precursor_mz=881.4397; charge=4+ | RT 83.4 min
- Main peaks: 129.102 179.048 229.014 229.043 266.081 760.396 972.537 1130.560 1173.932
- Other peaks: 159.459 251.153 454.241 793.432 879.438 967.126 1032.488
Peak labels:
179.048: y1
266.081: y2
972.537: b17^2
1032.488: y29^3
454.241: b7^2
793.432: b6
Peptide: KWIDIHNPATNEVIGRVPQATKAEM[Oxidation]DAAIASC[Carbamidomethyl], probability 60%; else something unlisted, probability 40%
Neutral mass: 3521.730 Da

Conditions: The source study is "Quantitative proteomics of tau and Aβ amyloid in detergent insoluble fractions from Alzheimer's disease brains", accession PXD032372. The origin of the sample is Homo sapiens. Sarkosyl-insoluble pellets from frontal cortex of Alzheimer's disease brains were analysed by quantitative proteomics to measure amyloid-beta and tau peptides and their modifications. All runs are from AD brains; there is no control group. Conditions of this sample: material: frontal cortex; clinical group: Alzheimer's disease. Peptides were generated by digestion with Lys-N. Fragmentation: HCD; instrument: Orbitrap Eclipse.